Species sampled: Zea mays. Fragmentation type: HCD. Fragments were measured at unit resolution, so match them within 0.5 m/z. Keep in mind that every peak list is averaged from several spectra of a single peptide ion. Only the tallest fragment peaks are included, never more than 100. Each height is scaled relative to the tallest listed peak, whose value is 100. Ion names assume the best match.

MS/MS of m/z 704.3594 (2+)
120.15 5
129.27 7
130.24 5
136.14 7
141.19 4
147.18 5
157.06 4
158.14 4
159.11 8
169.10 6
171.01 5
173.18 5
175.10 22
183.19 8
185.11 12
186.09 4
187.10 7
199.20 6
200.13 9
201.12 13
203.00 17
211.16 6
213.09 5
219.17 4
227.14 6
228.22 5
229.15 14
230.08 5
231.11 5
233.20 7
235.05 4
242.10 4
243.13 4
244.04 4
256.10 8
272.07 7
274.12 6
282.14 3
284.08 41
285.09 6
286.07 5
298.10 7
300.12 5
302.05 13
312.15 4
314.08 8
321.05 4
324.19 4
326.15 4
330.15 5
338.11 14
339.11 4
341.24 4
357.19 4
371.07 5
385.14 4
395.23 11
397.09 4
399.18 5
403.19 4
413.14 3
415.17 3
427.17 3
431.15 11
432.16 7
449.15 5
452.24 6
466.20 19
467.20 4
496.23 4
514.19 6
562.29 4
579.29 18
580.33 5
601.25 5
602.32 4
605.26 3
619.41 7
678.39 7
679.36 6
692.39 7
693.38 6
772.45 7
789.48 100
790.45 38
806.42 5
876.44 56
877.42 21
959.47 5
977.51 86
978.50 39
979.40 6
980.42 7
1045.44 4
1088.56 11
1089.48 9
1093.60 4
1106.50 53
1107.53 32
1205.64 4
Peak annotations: 175.10 = y1, 338.11 = y2, 466.20 = y3, 579.29 = y4, 692.39 = y5, 789.48 = y6, 395.23 = y6 2+, 876.44 = y7, 977.51 = y8, 1106.50 = y9, 1205.64 = y10, 203.00 = b2, 302.05 = b3, 431.15 = b4, 157.06 = y1-H2O, 158.14 = y1-NH3, 449.15 = y3-NH3, 562.29 = y4-NH3, 772.45 = y6-NH3, 959.47 = y8-H2O, 1088.56 = y9-H2O, 185.11 = b2-H2O, 284.08 = b3-H2O, 413.14 = b4-H2O, 514.19 = b5-H2O, 601.25 = b6-H2O, 274.12 = a3, 403.19 = a4, 136.14 = imm. Y, 467.20 = y3 13C, 580.33 = y4 13C, 790.45 = y6 13C, 877.42 = y7 13C, 978.50 = y8 13C, 1107.53 = y9 13C
Interpretation: DSVETSPLLQYR (0.99)
Mods: none
Elemental formula: C61H98N16O22
Theoretical neutral mass: 1406.7042 Da
Residues the ladder does not order: D1-S2